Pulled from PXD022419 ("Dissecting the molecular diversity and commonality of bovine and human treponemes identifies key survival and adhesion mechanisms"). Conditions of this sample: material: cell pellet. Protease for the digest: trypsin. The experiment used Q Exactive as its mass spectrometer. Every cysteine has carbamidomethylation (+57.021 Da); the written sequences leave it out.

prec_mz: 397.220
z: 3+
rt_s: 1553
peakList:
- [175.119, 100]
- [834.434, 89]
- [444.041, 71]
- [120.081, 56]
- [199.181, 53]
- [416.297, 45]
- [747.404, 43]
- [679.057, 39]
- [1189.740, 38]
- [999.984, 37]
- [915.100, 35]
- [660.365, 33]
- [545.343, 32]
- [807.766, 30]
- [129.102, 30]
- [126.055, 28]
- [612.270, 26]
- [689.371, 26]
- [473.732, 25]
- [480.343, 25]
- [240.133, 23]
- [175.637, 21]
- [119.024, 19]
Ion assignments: 175.119 [y1] | 834.434 [y7] | 199.181 [a2] | 416.297 [y3] | 747.404 [y6] | 660.365 [y5] | 545.343 [y4] | 473.732 [y8-NH3^2]
Best candidate: LLESSDEKIR
Chance of being right: 0.99
Chemical formula: C50H88N14O19
Calculated monoisotopic mass: 1188.6350 Da
Matched intensity: 45%
Backbone bonds with an ion: 6 of 9
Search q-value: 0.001
Precursor neutral mass: 1188.638 Da
Order taken from the database: L1-E3, K8-I9